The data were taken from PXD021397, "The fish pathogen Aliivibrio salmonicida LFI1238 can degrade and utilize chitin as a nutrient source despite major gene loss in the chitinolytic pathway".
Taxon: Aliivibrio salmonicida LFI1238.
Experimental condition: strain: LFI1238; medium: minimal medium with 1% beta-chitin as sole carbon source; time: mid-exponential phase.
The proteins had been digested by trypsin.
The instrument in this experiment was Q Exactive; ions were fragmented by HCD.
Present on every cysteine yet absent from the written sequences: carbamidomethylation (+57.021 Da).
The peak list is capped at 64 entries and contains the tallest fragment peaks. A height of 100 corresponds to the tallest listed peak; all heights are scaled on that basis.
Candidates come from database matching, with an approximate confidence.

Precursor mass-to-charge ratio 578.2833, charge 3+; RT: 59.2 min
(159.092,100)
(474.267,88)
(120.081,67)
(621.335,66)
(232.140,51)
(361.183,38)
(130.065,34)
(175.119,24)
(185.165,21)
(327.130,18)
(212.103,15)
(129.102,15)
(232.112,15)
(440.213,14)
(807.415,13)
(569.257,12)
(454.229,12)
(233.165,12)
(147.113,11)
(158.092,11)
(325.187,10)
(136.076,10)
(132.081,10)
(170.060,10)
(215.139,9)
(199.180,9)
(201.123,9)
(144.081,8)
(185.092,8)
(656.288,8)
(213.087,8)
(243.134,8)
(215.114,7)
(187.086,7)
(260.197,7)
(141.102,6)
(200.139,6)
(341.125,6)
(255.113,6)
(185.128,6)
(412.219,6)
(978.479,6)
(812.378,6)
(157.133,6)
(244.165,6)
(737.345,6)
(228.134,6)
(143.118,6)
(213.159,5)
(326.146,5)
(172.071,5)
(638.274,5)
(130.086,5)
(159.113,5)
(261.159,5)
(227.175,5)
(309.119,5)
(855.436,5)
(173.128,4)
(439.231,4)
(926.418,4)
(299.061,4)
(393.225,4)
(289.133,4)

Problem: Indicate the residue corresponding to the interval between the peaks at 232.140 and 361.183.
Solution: A residue mass of 129.043, that of glutamate (E), matches the observed gap of 129.043.

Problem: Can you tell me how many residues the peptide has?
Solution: Number of residues: 15.

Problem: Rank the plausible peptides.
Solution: DPNLESVGNWFLEGR (99%)

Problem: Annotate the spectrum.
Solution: Imm-F at 120.081 | y1-NH3 at 158.092 | Imm-W at 159.092 | int. GN at 172.071 | y1 at 175.119 | a2 at 185.092 | int. NL-CO at 200.139 | int. PN at 212.103 | b2 at 213.087 | y2-NH3 at 215.114 | int. LE-CO at 215.139 | int. NL at 228.134 | y2 at 232.140 | int. FL-CO at 233.165 | int. LE at 243.134 | int. FL at 261.159 | b3-H2O at 309.119 | int. PNL at 325.187 | b3 at 327.130 | y3 at 361.183 | a4 at 412.219 | b4 at 440.213 | int. PNLE at 454.229 | y4 at 474.267 | b5 at 569.257 | y5 at 621.335 | b6-H2O at 638.274 | b6 at 656.288 | b7-H2O at 737.345 | y6 at 807.415 | b8 at 812.378 | b9 at 926.418 | y8 at 978.479